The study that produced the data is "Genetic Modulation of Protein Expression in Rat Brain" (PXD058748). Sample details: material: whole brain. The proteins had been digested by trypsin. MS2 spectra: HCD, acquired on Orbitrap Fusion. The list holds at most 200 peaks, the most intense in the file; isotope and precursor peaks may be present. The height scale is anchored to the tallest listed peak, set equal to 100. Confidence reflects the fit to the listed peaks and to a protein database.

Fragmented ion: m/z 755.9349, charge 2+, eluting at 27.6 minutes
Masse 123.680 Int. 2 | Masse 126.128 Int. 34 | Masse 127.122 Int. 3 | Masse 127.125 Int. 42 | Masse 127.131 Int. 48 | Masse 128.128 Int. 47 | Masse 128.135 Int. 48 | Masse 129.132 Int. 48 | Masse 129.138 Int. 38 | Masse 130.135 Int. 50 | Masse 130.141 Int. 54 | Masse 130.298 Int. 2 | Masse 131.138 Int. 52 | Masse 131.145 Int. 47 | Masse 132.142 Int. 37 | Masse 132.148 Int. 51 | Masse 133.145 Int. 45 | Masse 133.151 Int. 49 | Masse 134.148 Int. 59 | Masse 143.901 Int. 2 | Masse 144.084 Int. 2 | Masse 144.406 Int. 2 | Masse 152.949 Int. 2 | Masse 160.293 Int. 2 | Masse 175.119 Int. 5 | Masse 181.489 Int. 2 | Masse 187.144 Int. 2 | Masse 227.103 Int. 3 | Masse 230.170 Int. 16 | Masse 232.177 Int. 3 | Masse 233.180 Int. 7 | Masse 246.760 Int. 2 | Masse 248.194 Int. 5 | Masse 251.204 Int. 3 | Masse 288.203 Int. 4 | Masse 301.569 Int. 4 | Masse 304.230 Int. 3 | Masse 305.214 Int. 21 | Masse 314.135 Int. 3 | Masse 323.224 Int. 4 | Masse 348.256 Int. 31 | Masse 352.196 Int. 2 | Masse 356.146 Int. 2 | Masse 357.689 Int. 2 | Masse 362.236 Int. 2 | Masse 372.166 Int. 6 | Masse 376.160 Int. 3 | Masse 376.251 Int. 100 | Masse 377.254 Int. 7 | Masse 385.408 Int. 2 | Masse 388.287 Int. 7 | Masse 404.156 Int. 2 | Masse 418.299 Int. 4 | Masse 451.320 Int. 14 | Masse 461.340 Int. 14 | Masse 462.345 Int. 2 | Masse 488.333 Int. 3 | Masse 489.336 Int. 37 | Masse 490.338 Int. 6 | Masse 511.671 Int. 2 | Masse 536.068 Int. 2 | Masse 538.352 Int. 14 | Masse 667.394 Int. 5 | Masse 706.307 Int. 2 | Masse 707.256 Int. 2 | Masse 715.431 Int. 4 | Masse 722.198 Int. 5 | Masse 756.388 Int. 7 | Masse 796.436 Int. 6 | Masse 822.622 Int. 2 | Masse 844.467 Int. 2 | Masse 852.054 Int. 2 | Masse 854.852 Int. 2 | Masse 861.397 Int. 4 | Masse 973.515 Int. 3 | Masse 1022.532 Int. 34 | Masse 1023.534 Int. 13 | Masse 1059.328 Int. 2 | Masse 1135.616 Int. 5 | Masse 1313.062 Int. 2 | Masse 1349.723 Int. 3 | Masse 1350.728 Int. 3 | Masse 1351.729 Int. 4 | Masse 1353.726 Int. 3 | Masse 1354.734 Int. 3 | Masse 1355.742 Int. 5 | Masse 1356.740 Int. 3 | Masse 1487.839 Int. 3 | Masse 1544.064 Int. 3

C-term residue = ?
That is lysine (K).

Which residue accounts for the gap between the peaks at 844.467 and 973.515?
That is a gap of 129.048, so it matches glutamate (E) (residue mass 129.043).

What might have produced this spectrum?
(+304.21)-AIPEEESK(+304.21)
Chance of being right: 99%
Other candidates: none in contention

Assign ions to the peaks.
reporter ion 126.128, reporter ion 127.122, reporter ion 127.125, reporter ion 127.131, reporter ion 128.128, reporter ion 128.135, reporter ion 129.132, reporter ion 129.138, reporter ion 130.135, reporter ion 130.141, reporter ion 131.138, reporter ion 131.145, reporter ion 132.142, reporter ion 132.148, reporter ion 133.145, reporter ion 133.151, reporter ion 134.148, int(PE) 227.103, tag ion 305.214, a1+ 348.256, int(PEE) 356.146, b1+ 376.251, b1+ isotope 377.254, y1+ 451.320, a2+ 461.340, a2+ isotope 462.345, b2+ 489.336, b2+ isotope 490.338, y2+ 538.352, y3+ 667.394, b4+ 715.431, y4+ 796.436, b5+ 844.467, b6+ 973.515, y6+ 1022.532, y6+ isotope 1023.534, y7+ 1135.616

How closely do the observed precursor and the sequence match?
The m/z calculates to 755.9341, so the error is +1.1 ppm.

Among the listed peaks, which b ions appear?
b1, b2, b4, b5 and b6.

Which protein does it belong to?
Poly [ADP-ribose] polymerase (Parp14, F1LZ05), residues 102 to 109 (other genes whose proteins hold it: 1).